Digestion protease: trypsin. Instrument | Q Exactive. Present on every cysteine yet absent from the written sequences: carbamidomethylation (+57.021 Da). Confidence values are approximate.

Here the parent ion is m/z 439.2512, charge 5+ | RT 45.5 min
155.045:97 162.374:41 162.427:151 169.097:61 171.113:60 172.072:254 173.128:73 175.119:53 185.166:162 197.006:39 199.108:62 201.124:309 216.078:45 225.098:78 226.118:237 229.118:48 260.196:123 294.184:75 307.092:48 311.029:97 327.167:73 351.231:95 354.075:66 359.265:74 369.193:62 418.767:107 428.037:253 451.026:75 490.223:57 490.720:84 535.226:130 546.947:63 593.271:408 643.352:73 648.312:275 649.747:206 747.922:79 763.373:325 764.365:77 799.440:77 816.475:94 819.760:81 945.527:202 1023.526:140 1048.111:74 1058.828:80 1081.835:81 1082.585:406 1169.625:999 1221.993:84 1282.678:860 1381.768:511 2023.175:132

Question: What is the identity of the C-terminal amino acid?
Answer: K, lysine.

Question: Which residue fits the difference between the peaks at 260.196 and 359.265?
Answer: A gap of 99.069 fits valine (V), residue mass 99.068.

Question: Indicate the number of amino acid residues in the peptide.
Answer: The peptide is 20 residues long.

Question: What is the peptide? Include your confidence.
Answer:
* GNVTKPTIVISHEDDKVVIK	high, 99%

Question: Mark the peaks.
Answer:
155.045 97 b(2)-NH3
162.374 41 ?
162.427 151 ?
169.097 61 ?
171.113 60 internal-PT-CO
172.072 254 b(2)
173.128 73 internal-VT-CO
175.119 53 ?
185.166 162 ?
197.006 39 ?
199.108 62 internal-PT
201.124 309 internal-VT
216.078 45 ?
225.098 78 internal-SH
226.118 237 ?
229.118 48 ?
260.196 123 y(2)
294.184 75 ?
307.092 48 ?
311.029 97 ?
327.167 73 ?
351.231 95 y(6)(2+)
354.075 66 ?
359.265 74 y(3)
369.193 62 ?
418.767 107 ?
428.037 253 ?
451.026 75 ?
490.223 57 ?
490.720 84 ?
535.226 130 ?
546.947 63 ?
593.271 408 ?
643.352 73 ?
648.312 275 ?
649.747 206 ?
747.922 79 y(13)(2+)
763.373 325 ?
764.365 77 ?
799.440 77 ?
816.475 94 y(7)
819.760 81 ?
945.527 202 y(8)
1023.526 140 ?
1048.111 74 ?
1058.828 80 ?
1081.835 81 ?
1082.585 406 y(9)
1169.625 999 y(10)
1221.993 84 ?
1282.678 860 ?
1381.768 511 y(12)
2023.175 132 ?

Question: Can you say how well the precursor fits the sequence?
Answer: The calculated m/z is 439.2515, so the error is -0.7 ppm.

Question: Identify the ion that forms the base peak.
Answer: For m/z 1169.625, the assignment is y(10): the last 10 residues (SHEDDKVVIK), charge 1+.

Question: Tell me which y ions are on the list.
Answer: y2, y3, y6, y7, y8, y9, y10, y12 and y13.